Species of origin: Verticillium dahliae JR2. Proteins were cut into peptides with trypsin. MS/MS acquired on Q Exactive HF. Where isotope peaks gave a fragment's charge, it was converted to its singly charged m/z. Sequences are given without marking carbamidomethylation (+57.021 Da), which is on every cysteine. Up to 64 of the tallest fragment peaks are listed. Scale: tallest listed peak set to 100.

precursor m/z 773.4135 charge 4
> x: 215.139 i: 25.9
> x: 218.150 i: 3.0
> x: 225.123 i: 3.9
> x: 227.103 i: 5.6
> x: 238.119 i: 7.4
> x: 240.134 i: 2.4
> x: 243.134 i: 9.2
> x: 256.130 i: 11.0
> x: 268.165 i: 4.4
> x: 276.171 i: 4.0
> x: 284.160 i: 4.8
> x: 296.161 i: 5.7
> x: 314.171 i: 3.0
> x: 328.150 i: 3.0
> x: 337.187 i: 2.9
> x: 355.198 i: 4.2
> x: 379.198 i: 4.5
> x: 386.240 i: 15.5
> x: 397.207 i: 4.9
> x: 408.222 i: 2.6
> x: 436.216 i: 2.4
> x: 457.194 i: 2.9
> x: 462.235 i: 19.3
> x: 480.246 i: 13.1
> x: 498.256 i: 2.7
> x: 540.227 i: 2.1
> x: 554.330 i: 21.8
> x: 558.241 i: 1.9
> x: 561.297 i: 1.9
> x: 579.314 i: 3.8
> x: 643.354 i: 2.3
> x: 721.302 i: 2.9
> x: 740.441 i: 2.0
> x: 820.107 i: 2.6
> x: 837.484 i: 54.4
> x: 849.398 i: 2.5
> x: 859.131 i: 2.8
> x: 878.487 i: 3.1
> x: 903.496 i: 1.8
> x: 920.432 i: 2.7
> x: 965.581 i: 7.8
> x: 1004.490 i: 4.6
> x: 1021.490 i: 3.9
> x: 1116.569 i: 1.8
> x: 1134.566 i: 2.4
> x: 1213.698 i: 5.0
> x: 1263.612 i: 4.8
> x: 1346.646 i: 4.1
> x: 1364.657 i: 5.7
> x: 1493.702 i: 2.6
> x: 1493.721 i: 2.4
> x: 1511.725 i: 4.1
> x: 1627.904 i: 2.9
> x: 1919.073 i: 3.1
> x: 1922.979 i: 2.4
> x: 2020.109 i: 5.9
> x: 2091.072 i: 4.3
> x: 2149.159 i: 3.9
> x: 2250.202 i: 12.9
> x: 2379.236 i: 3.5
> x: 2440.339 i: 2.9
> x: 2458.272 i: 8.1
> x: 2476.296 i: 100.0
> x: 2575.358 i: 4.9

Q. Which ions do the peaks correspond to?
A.
- 215.139: a2
- 218.150: y2
- 225.123: b2-H2O
- 227.103: internal PE
- 240.134: internal APA
- 243.134: b2
- 268.165: internal VPA
- 276.171: internal FK
- 284.160: internal PSV
- 296.161: b3-H2O
- 314.171: b3
- 328.150: internal PET
- 337.187: internal PAPA
- 355.198: internal SVPA
- 386.240: y4
- 397.207: b4-H2O
- 408.222: internal PAPAA
- 457.194: internal PETE
- 498.256: b5-H2O
- 554.330: y6
- 558.241: internal PETET
- 721.302: internal PETETY
- 837.484: y9
- 859.131: y24³⁺
- 965.581: y10
- 1213.698: y12
- 1627.904: y16
- 1919.073: y18
- 2020.109: y19
- 2149.159: y20
- 2250.202: y21
- 2379.236: y22
- 2458.272: y23-H2O
- 2476.296: y23
- 2575.358: y24

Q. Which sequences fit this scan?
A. ELATTVPETETYKATLETFKPSVPAPAAK
Probability correct: 99%

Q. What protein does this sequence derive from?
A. Meiotic expression up-regulated protein 6 PH domain-containing protein (VDGE_06856, A0A444S836), residues 210 to 238 (shared; other genes: 1).

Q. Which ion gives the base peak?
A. m/z 2476.296 is due to y23, that is, the last 23 residues (PETETYKATLETFKPSVPAPAAK), charge 1+.

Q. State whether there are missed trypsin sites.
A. Number missed: 1, directly after K13.

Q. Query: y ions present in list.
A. y2, y4, y6, y9, y10, y12, y16, y18, y19, y20, y21, y22, y23 and y24.